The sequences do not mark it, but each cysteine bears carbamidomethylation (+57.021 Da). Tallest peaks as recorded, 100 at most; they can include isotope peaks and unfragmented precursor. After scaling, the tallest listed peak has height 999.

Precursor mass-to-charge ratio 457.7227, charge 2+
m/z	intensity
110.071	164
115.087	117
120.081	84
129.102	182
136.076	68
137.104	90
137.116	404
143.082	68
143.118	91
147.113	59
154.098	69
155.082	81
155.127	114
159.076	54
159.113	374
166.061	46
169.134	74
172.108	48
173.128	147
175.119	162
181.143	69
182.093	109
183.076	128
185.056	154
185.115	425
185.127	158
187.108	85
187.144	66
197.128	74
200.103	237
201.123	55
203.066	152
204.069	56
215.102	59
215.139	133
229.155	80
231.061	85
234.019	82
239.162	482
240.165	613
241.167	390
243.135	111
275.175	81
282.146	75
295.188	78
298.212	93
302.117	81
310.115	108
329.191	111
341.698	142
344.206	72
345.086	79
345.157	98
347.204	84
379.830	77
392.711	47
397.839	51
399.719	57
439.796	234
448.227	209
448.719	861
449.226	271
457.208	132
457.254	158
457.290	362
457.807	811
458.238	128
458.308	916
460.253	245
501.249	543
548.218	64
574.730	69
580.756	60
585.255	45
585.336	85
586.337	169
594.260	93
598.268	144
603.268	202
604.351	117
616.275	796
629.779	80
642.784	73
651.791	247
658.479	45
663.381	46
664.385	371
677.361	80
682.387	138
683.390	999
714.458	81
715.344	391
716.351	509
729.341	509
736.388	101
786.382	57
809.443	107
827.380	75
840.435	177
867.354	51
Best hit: QAVDGVCR[+10.0083] (confidence 99%)
Molecular formula: C29[13C]6H61N9[15N]4O13S | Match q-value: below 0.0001 | Source protein: HLA class II histocompatibility antigen, DO beta chain (HLA-DOB, P13765) | Location: 99-106 | Organism: Homo sapiens | Precursor neutral mass: 913.431 Da | Stretches of unproven order: G5-V6
Explained peaks: y1 +R[+10.0083] = 185.127; y2 +C = 345.157; y4 +GV = 501.249; y5 +D = 616.275; y6 +V = 715.344; y7 +A = 786.382; b2 +QA = 200.103; y5-H2O = 598.268; b2-H2O = 182.093; b2-NH3 = 183.076; b3-NH3 = 282.146; a2 = 172.108; prec-H2O++ = 448.719

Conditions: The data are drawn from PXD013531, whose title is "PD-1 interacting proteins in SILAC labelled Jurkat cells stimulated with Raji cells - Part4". The sample was sourced from Homo sapiens. Sample conditions: strain: Jurkat T cells with heavy-labelled Raji B cells; material: PD-1-OST affinity-purified complexes from cell lysate; extract: Strep-Tactin affinity purification. Cleavage enzyme: trypsin. Spectra from Orbitrap Fusion Lumos. The peak lists were processed by MaxQuant, which moves fragments of known charge to their 1+ m/z.